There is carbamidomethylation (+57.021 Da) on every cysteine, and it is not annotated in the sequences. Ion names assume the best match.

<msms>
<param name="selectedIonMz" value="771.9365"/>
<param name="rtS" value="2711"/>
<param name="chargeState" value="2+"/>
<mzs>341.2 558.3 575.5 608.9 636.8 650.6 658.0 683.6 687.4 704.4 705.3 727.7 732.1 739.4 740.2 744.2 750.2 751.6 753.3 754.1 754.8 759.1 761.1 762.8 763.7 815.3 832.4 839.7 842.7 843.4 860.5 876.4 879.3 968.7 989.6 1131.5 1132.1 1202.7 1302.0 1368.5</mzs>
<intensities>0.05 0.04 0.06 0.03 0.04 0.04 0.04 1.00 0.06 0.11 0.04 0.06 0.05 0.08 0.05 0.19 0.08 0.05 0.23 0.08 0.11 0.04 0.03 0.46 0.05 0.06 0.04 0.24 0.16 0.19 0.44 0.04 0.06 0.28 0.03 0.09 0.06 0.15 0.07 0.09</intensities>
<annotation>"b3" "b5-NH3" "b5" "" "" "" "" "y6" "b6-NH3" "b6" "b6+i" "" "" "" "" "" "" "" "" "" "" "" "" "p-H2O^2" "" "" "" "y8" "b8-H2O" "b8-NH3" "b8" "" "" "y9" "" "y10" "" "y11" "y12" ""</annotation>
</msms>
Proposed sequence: QLVAYEGVPVNVVR
Reliability: 0.99
Other possibilities: none
Modifications: none; Calculated mass: 1541.8566 Da; Mass error: +1.2 ppm; Cleavages seen: 6 of 13; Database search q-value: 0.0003; From protein: 60S ribosomal protein L13a, putative (Tb04.26G5.360, Q585J5); Location: 119-132; Observed mass: 1541.858 Da

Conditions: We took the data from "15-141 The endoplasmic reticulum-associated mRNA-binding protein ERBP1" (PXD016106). Taxonomy: Trypanosoma brucei. Sample details: material: bloodstream-form cells, affinity-purified protein complexes; extract: tandem affinity purification eluate. The proteins were cleaved with trypsin. Instrument used: LTQ Orbitrap. Fragmentation used: CID. Expect fragment mass errors of up to 0.5 m/z.